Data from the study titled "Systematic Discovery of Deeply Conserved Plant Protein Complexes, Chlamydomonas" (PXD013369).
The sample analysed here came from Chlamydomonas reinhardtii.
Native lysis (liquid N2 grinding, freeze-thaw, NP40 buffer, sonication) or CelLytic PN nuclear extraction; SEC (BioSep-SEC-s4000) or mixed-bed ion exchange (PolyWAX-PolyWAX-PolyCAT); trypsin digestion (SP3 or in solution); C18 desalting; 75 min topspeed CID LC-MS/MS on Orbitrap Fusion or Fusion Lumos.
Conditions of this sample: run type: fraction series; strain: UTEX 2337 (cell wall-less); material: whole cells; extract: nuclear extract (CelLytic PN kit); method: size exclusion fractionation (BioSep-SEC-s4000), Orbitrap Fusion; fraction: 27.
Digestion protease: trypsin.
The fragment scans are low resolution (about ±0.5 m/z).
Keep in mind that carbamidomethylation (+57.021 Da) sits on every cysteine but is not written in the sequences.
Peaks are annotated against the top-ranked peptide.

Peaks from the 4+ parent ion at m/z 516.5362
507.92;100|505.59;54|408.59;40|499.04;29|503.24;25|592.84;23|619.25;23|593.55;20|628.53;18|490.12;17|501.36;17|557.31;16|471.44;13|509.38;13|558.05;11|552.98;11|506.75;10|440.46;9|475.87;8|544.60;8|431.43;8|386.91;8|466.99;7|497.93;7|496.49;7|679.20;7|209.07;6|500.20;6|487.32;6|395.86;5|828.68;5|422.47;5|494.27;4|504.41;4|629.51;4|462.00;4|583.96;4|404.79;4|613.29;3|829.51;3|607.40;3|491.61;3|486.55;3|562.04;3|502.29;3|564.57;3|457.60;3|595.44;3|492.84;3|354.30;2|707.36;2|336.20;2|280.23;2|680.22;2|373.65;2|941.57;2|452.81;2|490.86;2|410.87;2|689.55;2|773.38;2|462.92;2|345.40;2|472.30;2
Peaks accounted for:
mz,ion
773.38,y(8)
941.57,y(10)
471.44,y(10)(2+)
557.31,y(12)(2+)
592.84,y(13)(2+)
628.53,y(14)(2+)
209.07,b(2)
280.23,b(3)
505.59,b(5)
707.36,b(7)
440.46,b(9)(2+)
475.87,b(10)(2+)
619.25,y(20)(3+) or y(14)-H2O(2+)
Peptide matches:
- AHAKPTTTAATAPASAKPAATK | secure, 99%
Mods: none
Error: -0.7 ppm
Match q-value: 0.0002
Protein's organism: Chlamydomonas reinhardtii
Order taken from the database: A1-H2, K4-P5, T11-A12, P13-A14, S15-K22